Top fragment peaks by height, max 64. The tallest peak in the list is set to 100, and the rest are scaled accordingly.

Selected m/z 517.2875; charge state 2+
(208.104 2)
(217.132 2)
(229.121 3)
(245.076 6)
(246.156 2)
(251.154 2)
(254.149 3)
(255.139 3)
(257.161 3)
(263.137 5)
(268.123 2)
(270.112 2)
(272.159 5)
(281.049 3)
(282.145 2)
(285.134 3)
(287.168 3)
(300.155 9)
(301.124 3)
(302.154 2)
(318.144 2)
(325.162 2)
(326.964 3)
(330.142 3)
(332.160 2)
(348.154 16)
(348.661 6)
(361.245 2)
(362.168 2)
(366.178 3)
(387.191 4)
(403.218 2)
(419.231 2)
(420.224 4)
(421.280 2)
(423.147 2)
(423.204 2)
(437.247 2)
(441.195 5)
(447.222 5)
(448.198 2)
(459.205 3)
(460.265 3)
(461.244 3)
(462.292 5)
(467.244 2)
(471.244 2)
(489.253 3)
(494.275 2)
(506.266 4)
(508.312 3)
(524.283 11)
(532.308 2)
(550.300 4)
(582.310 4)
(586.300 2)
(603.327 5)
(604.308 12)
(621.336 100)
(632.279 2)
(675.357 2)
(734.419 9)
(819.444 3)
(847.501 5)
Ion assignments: 437.247 y(3) | 524.283 y(4) | 621.336 y(5) | 734.419 y(6) | 847.501 y(7) | 300.155 b(3) | 257.161 y(2)-17 | 420.224 y(3)-17 | 506.266 y(4)-18 | 603.327 y(5)-18 | 604.308 y(5)-17 | 282.145 b(3)-18 | 272.159 a(3) | 263.137 internal-YV | 330.142 internal-PSY-18 | 348.154 internal-PSY | 447.222 internal-PSYV
Peptide: ADLLPSYVR
Confidence: almost certain
Molecular formula: C47H76N12O14; Calculated monoisotopic mass: 1032.5604 Da; Mass error: +0.1 ppm; Explained intensity: 61%; Bonds covered: 5 of 8; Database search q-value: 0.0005; Neutral mass: 1032.560 Da; Order not fixed by the main ion series: A1-D2, Y7-R9

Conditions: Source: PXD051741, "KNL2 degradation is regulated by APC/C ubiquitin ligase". The sample was prepared from Arabidopsis thaliana. The sample: extract: IgG bead affinity purification, in-gel tryptic digest. The protease used was trypsin. The mass spectrometer used for acquisition was maXis.